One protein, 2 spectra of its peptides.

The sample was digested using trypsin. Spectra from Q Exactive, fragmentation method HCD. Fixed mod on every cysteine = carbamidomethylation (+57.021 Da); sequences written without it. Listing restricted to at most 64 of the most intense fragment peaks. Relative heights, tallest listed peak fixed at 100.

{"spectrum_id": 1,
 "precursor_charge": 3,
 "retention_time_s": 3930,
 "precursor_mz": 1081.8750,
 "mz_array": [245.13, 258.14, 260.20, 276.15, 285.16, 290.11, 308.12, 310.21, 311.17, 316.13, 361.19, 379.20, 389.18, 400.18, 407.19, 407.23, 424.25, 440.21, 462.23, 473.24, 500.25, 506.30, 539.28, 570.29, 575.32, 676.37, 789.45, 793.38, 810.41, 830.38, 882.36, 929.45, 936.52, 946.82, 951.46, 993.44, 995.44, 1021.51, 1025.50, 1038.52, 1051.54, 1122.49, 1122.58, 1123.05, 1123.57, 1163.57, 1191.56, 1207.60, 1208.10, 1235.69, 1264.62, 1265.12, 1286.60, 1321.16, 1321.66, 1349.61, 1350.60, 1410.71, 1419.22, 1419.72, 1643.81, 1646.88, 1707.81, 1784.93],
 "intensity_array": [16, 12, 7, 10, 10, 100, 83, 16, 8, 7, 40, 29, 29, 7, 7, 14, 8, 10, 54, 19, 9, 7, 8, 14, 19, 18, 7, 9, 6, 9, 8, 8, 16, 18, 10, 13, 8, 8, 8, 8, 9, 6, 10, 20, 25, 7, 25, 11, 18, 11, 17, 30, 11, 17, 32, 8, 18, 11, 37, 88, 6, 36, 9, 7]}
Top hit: YGSVPVINGLSDEEHPSQVLADFLTIWEK [secure, 99%]
Ion assignments: b3-H2O 290.11; y25 2+ isotope 1419.72; b3 308.12; y3 462.23; y25 2+ 1419.22; y14 1646.88; y23 2+ isotope 1321.66; y22 2+ isotope 1265.12; b4-H2O 389.18; a4 379.20; y4 575.32; y21 2+ isotope 1208.10; y5 676.37; y23 2+ 1321.16; y22 2+ 1264.62; internal PVI 310.21; y7 936.52; y2-H2O 258.14; y25-NH3 2+ 1410.71; y21 2+ 1207.60; y9 1122.58; internal ING 285.16; y2 276.15; y8 1051.54; internal PVIN 424.25; y17 2+ 1021.51; b4 407.19; internal WE 316.13; y6 789.45

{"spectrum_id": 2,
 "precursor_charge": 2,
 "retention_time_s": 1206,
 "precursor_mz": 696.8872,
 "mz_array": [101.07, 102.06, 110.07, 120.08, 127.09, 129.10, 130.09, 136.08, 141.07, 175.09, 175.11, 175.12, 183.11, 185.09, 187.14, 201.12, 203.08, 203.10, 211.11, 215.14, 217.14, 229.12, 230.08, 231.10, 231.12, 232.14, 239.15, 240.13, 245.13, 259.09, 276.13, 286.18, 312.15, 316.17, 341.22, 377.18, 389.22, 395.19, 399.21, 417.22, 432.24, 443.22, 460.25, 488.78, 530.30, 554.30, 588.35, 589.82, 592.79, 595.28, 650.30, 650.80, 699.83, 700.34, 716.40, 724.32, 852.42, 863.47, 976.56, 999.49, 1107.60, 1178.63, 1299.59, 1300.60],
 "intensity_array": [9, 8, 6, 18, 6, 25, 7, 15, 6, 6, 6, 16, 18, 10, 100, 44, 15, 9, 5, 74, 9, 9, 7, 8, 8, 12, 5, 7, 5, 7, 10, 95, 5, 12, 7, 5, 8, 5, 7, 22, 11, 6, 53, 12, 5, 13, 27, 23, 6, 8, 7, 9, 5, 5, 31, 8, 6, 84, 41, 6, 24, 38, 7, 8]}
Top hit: TLAMIFQKPSTR [secure, 99%]
Ion assignments: a2 187.14; b3 286.18; y7 863.47; b2 215.14; y4 460.25; y8 976.56; y10 1178.63; y6 716.40; y5 588.35; y9 1107.60; y10 2+ 589.82; b4 417.22; imm(F) 120.08; y1 175.12; internal AM 203.08; y9 2+ 554.30; internal LAM 316.17; y8 2+ 488.78; y7 2+ 432.24; internal PS 185.09; internal FQ 276.13; imm(Q) 101.07; internal MI-CO 217.14; a4 389.22; b4-H2O 399.21; y4-NH3 443.22; internal AM-CO 175.09; internal MI 245.13; b5 530.30

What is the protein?
Ornithine carbamoyltransferase (argF, B5Y9F2, Coprothermobacter proteolyticus).

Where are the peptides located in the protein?
TLAMIFQKPSTR (48-59), YGSVPVINGLSDEEHPSQVLADFLTIWEK (121-149).

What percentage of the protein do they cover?
13%, that is 41 of 312 residues.